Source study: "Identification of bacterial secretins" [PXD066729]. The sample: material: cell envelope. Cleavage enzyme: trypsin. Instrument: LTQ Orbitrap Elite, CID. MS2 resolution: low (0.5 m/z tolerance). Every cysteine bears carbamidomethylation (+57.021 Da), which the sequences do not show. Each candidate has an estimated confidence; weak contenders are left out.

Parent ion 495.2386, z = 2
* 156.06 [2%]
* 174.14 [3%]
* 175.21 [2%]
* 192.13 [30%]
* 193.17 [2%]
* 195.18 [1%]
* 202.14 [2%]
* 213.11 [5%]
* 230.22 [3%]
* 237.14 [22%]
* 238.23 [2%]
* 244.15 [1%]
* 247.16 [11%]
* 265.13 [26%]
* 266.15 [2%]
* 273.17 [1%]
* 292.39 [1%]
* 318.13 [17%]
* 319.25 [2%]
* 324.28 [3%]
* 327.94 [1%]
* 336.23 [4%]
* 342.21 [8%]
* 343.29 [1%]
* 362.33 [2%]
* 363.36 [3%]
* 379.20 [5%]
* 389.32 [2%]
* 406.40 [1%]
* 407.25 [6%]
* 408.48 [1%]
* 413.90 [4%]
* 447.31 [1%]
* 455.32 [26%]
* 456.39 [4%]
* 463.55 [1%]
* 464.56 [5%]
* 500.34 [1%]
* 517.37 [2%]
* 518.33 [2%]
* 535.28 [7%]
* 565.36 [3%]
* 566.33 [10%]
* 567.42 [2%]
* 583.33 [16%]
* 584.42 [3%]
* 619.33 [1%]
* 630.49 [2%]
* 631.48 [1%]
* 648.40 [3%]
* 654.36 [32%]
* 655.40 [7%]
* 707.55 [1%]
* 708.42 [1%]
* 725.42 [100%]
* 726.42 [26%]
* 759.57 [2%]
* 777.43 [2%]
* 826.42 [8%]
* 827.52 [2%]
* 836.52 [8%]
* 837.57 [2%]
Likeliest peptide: YTAAQLEGH - confident, 99%
Modified residues: none
Molecular formula: C43H64N12O15
Theoretical neutral mass: 988.4614 Da
Mass error: +1.2 ppm
Bond coverage: 7 of 8
Precursor neutral mass: 988.463 Da
Termini: one end was not made by the enzyme
Residues whose order the peaks leave open: G8-H9
What each peak is: 213.11 = y2; 237.14 = a2; 247.16 = b2-H2O; 265.13 = b2; 318.13 = b3-H2O; 336.23 = b3; 342.21 = y3; 363.36 = y7++; 379.20 = a4; 389.32 = b4-H2O; 407.25 = b4; 413.90 = y8++; 455.32 = y4; 456.39 = y4 isotope; 518.33 = b5-NH3; 535.28 = b5; 565.36 = y5-H2O; 566.33 = y5-NH3; 567.42 = y5-NH3 isotope; 583.33 = y5; 584.42 = y5 isotope; 630.49 = b6-H2O; 631.48 = b6-H2O isotope; 648.40 = b6; 654.36 = y6; 655.40 = y6 isotope; 725.42 = y7; 726.42 = y7 isotope; 826.42 = y8; 827.52 = y8 isotope